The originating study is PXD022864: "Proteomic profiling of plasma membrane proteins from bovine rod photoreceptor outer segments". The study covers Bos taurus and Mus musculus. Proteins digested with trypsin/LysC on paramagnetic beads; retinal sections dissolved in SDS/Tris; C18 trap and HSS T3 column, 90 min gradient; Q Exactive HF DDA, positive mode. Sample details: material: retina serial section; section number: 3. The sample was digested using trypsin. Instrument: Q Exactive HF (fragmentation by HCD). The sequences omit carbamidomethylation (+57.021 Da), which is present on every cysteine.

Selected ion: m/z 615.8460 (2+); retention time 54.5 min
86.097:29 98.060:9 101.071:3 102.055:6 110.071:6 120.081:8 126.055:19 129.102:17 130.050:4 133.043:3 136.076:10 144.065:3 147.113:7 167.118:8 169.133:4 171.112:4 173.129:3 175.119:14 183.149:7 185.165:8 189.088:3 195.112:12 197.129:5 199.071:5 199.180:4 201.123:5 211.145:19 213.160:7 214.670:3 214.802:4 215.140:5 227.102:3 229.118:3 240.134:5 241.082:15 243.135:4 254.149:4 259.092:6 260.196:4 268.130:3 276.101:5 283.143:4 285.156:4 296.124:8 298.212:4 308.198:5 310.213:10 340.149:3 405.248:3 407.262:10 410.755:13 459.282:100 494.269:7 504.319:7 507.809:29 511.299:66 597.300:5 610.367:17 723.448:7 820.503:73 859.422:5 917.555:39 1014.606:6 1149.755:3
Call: DTPPPLVPPAAR (confidence 99%)
Molecular formula: C56H91N15O16
Calculated mass: 1229.6768 Da
Precursor mass error: +0.5 ppm
Backbone bonds with an ion: 7 of 11
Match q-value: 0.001
Precursor neutral mass: 1229.677 Da
Order taken from the database: D1-T2, P8-A11
Assigned peaks: 86.097 imm. L/I; 167.118 internal-PP-CO; 169.133 internal-VP-CO; 175.119 y1; 183.149 internal-PL-CO; 185.165 internal-LV-CO; 189.088 a2; 195.112 internal-PP; 197.129 internal-VP; 199.071 b2-H2O; 211.145 internal-PL; 213.160 internal-LV; 240.134 internal-PAA; 296.124 b3-H2O; 308.198 internal-PPL; 310.213 internal-PLV; 405.248 internal-PPPL; 407.262 internal-PPLV; 410.755 y8^2; 459.282 y9^2; 494.269 y5-NH3; 504.319 internal-PPPLV; 507.809 y10^2; 511.299 y5; 610.367 y6; 723.448 y7; 820.503 y8; 917.555 y9; 1014.606 y10